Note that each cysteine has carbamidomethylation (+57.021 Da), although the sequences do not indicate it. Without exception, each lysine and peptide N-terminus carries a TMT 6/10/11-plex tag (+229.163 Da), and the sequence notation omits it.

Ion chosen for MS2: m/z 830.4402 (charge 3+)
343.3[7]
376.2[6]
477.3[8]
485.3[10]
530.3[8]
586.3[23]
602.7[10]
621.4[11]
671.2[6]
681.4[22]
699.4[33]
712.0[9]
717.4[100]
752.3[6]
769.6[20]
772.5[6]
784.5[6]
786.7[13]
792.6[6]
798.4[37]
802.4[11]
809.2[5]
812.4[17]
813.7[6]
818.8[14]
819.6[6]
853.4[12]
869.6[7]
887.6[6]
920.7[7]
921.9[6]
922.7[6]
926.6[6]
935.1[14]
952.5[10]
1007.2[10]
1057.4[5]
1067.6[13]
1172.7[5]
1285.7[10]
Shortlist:
#1 YIDIGPNGLLHDVTCDTK	99%
Mods: only the fixed ones | Elemental formula: C104[13C]8H179N25[15N]2O34S | Theoretical neutral mass: 2488.3038 Da | Mass error: -2.0 ppm | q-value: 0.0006 | Protein: Cytochrome P450 2c13 (Cyp2c13, M0RD38) | Residues: 358-375 | Order not fixed by the main ion series: I2-D3, G5-G8, C15-D16
Ions assigned:
343.3[7] <?>
376.2[6] <y(1)>
477.3[8] <y(2)>
485.3[10] <?>
530.3[8] <b(8)++>
586.3[23] <y(14)+++>
602.7[10] <?>
621.4[11] <b(3)>
671.2[6] <?>
681.4[22] <?>
699.4[33] <y(17)+++>
712.0[9] <b(11)++>
717.4[100] <b(4)-NH3>
752.3[6] <y(4)>
769.6[20] <b(12)++>
772.5[6] <?>
784.5[6] <?>
786.7[13] <?>
792.6[6] <y(12)-H2O++>
798.4[37] <?>
802.4[11] <?>
809.2[5] <?>
812.4[17] <?>
813.7[6] <?>
818.8[14] <b(13)++>
819.6[6] <?>
853.4[12] <y(5)>
869.6[7] <?>
887.6[6] <?>
920.7[7] <?>
921.9[6] <?>
922.7[6] <?>
926.6[6] <?>
935.1[14] <y(15)++>
952.5[10] <y(6)>
1007.2[10] <b(16)++>
1057.4[5] <?>
1067.6[13] <y(7)>
1172.7[5] <b(9)>
1285.7[10] <b(10)>

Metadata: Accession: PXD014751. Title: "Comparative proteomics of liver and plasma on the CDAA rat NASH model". The sample comes from Rattus norvegicus. Conditions of this sample: strain: Han Wistar (RjHan:WI); time: 12 weeks on diet; diet: CDAA and CSAA animals mixed in one TMT plex. The peptides come from proteins digested with trypsin. Note that the data were acquired on Orbitrap Fusion Lumos with CID fragmentation. The fragment scans are low resolution (about ±0.5 m/z).